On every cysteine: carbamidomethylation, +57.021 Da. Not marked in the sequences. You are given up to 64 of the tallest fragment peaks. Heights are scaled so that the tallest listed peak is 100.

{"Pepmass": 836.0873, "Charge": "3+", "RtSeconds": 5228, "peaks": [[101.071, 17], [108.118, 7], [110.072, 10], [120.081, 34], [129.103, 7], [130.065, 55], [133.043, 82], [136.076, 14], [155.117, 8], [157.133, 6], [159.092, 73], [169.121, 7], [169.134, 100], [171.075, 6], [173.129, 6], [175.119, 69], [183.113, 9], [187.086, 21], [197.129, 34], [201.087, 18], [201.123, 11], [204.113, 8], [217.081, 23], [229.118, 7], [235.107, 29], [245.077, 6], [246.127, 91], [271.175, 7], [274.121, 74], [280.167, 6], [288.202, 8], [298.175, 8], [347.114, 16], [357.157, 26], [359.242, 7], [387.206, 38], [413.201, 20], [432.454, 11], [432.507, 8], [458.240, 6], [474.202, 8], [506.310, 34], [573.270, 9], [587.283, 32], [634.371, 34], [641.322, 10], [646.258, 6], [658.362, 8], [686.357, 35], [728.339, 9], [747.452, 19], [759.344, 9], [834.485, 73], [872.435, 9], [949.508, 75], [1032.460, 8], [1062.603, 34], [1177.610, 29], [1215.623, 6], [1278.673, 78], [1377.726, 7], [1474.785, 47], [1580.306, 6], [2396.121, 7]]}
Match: CLIAEVWCPVTDLDSIQFALR
Assignment confidence: near certain, 99%
Theoretical neutral mass: 2505.2396 Da
Intensity explained: 83%
Backbone bonds with an ion: 19 of 20
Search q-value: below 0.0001
Neutral mass: 2505.240 Da
Fragment ions: 169.134: internal PV-CO; 246.127: a2; 133.043: a1; 1278.673: y11; 949.508: y8; 274.121: b2; 159.092: imm W; 834.485: y7; 175.119: y1; 1474.785: y13; 387.206: b3; 686.357: b6; 120.081: imm F; 634.371: y5; 1062.603: y9; 197.129: internal PV; 506.310: y4; 587.283: b5; 1177.610: y10; 357.157: internal CPV; 217.081: internal TD; 413.201: internal PVTD; 747.452: y6; 201.087: internal AE; 101.071: imm Q; 347.114: internal WC; 201.123: internal VT; 183.113: internal VT-H2O; 872.435: b7; 288.202: y2; 298.175: internal PVT; 658.362: a6; 1032.460: b8; 271.175: y2-NH3; 229.118: internal EV; 359.242: y3; 1377.726: y12; 458.240: b4; 173.129: internal VT-CO; 280.167: internal PVT-H2O

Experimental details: The sample was taken from Mus musculus. The study asks which hippocampal proteins change during kainate-induced epileptogenesis in mice, and how two putative antiepileptogenic drugs (PSD95BP and the iNOS inhibitor 1400W) modify these changes. Mice received kainic acid or water (control), then PSD95BP, 1400W or vehicle, with n=4 per group. Hippocampi were collected 7 days after status epilepticus for label-free proteomics. Recorded for this sample: strain: C57BL/6J; material: hippocampus; time: 7 days after status epilepticus induction. The protease used was trypsin. Spectrometer: Q Exactive.